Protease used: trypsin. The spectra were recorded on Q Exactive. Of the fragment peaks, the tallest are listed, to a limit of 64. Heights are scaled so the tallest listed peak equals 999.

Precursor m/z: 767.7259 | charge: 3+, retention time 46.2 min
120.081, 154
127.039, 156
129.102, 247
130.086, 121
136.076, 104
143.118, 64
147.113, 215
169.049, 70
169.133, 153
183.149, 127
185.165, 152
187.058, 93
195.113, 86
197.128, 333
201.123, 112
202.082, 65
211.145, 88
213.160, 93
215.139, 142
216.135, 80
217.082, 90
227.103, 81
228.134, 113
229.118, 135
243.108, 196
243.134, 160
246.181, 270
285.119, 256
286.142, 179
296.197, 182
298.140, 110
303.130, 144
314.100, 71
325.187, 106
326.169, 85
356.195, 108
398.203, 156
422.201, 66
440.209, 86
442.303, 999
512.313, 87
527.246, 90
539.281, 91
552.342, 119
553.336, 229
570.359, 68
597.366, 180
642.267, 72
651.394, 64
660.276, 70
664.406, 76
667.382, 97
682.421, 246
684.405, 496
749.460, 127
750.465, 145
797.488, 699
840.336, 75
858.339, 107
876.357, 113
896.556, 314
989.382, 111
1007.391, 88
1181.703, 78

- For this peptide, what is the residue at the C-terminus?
  It is lysine (K).

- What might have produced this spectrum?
  SGGTIEDSEMIDGLVLNQPVVK - 0.99

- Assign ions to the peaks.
  442.303: y4
797.488: y7
684.405: y6
197.128: internal-PV
896.556: y8
246.181: y2
285.119: b4-H2O
129.102: y1-H2O
553.336: y5-NH3
147.113: y1
243.108: internal-NQ
296.197: internal-PVV
286.142: internal-IDG
243.134: internal-IE
398.203: b5-H2O
169.133: internal-PV-CO
185.165: internal-LV-CO
303.130: b4
215.139: internal-TI
229.118: internal-ID
130.086: y1-NH3
876.357: b9
228.134: internal-LN
201.123: internal-ID-CO
989.382: b10-H2O
356.195: internal-LNQ
858.339: b9-H2O
325.187: internal-QPV
667.382: y6-NH3
213.160: internal-LV
217.082: internal-SE
527.246: b6-H2O
1007.391: b10
642.267: b7-H2O
570.359: y5
202.082: b3

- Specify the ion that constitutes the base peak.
  The peak at m/z 442.303 is assigned to y4, which represents the last 4 residues (PVVK), charge 1+.

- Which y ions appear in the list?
  y1, y2, y4, y5, y6, y7 and y8.

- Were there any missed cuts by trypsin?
  Zero.

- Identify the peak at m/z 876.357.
  Assignment for m/z 876.357: b9, i.e. the first 9 residues (SGGTIEDSE), charge 1+.